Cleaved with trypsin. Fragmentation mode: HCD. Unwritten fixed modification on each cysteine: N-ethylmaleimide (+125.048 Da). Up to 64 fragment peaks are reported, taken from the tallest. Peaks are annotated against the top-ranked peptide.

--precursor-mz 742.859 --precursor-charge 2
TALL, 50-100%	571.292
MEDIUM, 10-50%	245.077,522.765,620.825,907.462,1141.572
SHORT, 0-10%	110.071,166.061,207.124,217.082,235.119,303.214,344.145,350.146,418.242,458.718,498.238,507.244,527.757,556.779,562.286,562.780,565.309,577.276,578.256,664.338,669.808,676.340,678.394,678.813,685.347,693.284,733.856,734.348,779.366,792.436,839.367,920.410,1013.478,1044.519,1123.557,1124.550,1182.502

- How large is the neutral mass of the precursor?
  Multiplying (m/z − 1.00728) by 2 gives a neutral mass of 1483.703 Da.

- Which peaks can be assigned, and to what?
  110.071,imm H
207.124,PH-CO internal
217.082,a2
235.119,PH internal
245.077,b2
303.214,y2
344.145,b3
350.146,PHD internal
418.242,y3
522.765,y8^2
562.286,y9-H2O^2
562.780,y9-NH3^2
565.309,y4
571.292,y9^2
577.276,PHDNL internal
578.256,b5
620.825,y10^2
669.808,b11^2
676.340,y11-H2O^2
678.394,y5
685.347,y11^2
693.284,b6
733.856,p-H2O^2
734.348,p-NH3^2
792.436,y6
907.462,y7
920.410,b8
1044.519,y8
1123.557,y9-H2O
1124.550,y9-NH3
1141.572,y9
1182.502,b10

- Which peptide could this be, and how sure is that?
  #1 DEVPHDNLFDRK (secure, 99%)